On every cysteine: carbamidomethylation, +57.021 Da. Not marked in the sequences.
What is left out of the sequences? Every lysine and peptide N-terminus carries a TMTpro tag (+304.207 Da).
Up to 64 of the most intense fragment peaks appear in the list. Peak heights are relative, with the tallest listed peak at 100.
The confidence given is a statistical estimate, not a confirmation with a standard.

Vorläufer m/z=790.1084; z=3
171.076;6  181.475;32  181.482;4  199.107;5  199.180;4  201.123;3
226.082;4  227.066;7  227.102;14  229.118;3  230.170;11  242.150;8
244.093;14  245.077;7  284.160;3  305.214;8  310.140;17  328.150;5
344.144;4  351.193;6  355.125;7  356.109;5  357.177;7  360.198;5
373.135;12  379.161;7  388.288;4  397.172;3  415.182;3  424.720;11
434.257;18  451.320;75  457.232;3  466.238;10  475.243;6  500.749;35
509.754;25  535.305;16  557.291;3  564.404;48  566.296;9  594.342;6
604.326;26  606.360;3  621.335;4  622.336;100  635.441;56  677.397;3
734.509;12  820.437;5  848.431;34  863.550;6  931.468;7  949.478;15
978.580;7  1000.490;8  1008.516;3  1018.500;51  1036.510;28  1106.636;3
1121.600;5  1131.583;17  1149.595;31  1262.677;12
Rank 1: ETSPETSLIQDEVALK
Estimated confidence: 99%
Molecular formula: C91[13C]14H176N20[15N]4O36
Precursor mass error: +0.1 ppm
Matched intensity: 77%
Bond coverage: 14 of 15
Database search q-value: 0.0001
Order not fixed by the main ion series: P4-E5
Annotation: 622.336 -> b3; 451.320 -> y1; 635.441 -> y3; 1018.500 -> b7-H2O; 564.404 -> y2; 848.431 -> b5; 1149.595 -> b8; 1036.510 -> b7; 604.326 -> b3-H2O; 434.257 -> b1; 310.140 -> internal PET-H2O; 1131.583 -> b8-H2O; 535.305 -> b2; 949.478 -> b6; 244.093 -> internal QD; 227.102 -> internal PE; 734.509 -> y4; 1262.677 -> b9; 373.135 -> internal QDE; 305.214 -> tag ion; 242.150 -> internal IQ; 357.177 -> internal IQD; 978.580 -> y6; 355.125 -> internal QDE-H2O; 931.468 -> b6-H2O; 245.077 -> internal DE; 227.066 -> internal DE-H2O; 594.342 -> a3; 863.550 -> y5; 199.107 -> internal PE-CO; 328.150 -> internal PET; 1121.600 -> a8; 820.437 -> a5; 344.144 -> internal DEV; 1106.636 -> y7; 1008.516 -> a7; 229.118 -> internal EV; 201.123 -> internal SL; 415.182 -> internal TSPE

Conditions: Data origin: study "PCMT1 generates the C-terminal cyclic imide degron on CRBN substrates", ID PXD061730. Species in the dataset: Homo sapiens and Mus musculus. Recorded for this sample: run type: fraction series; material: hippocampus; tmt channels: wild type and Crbn knockout mice (4 each); fraction: 14. The peptides come from proteins digested with trypsin. MS2 spectra: HCD, acquired on Orbitrap Eclipse.